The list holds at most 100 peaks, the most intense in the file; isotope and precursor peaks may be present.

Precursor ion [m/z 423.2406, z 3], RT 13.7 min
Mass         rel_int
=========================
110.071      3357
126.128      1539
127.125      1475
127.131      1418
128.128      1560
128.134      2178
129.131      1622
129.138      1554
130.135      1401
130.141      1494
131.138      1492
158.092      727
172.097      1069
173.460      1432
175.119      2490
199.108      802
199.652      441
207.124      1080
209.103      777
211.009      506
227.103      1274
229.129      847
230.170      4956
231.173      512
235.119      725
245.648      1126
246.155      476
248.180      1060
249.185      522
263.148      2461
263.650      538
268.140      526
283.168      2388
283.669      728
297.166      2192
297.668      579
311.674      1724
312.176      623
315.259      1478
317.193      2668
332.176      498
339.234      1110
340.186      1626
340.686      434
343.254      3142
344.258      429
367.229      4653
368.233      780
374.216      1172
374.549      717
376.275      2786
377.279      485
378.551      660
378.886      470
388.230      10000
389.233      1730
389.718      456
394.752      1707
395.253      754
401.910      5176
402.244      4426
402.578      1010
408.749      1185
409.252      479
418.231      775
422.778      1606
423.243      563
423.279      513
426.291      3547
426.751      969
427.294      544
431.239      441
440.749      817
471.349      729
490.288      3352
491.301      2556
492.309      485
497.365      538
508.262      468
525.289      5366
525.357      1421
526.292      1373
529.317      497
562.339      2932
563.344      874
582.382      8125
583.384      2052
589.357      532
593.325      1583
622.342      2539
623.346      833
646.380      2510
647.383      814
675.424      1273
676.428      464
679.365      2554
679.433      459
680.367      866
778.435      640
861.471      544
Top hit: (tmt)-LM(ox)VGPHAAAR
ID confidence: strong
PTMs: a TMT 6/10/11-plex tag on the N-terminus and oxidation on M2
Molecular formula: C52[13C]4H95N16[15N]O14S
Calculated mass: 1266.7070 Da
Protein match: Cancer/testis antigen 47A (CT47A1, Q5JQC4)
Protein positions: 150-159
Taxon: Homo sapiens
Precursor neutral mass: 1266.700 Da
Residues whose order the peaks leave open: none
Ions assigned: y1 175.119 | y2 246.155 | y3 317.193 | y4 388.230 | y5 525.289 | y5^2+ 263.148 | y6 622.342 | y6^2+ 311.674 | y7 679.365 | y7^2+ 340.186 | y8 778.435 | y8^2+ 389.718 | b1 343.254 | b2 490.288 | b3 589.357 | b4 646.380 | b6^2+ 440.749 | y1-NH3 158.092 | y2-NH3 229.129 | y5-NH3 508.262 | y9-CH4SO 861.471 | b2-CH4SO 426.291 | b3-CH4SO 525.357 | b4-CH4SO 582.382 | b5-CH4SO 679.433 | a1 315.259 | p-CH4SO^3+ 401.910 | p^3+ 423.243 | internal-PH-CO 207.124 | internal-HA 209.103 | internal-PH 235.119 | imm H 110.071 | cleaved tag 230.170 | tag reporter 126.128 | tag reporter 127.125 | tag reporter 127.131 | tag reporter 128.128 | tag reporter 128.134 | tag reporter 129.131 | tag reporter 129.138 | tag reporter 130.135 | tag reporter 130.141 | tag reporter 131.138 | cleaved tag isotope 231.173 | y5^2+ isotope 263.650 | y6^2+ isotope 312.176 | y7^2+ isotope 340.686 | b1 isotope 344.258 | y4 isotope 389.233 | p-CH4SO^3+ isotope 402.244 | p-CH4SO^3+ 2nd isotope 402.578 | b2-CH4SO isotope 427.294 | y5 isotope 526.292 | b4-CH4SO isotope 583.384 | y6 isotope 623.346 | b4 isotope 647.383 | y7 isotope 680.367

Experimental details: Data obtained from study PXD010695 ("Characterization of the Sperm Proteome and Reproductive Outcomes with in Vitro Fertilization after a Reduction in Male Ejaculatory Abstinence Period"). The analysed material came from Homo sapiens. Experimental condition: material: sperm from semen; clinical group: normal. Enzyme used for proteolysis: trypsin. Acquisition details: instrument Orbitrap Fusion, fragmentation HCD.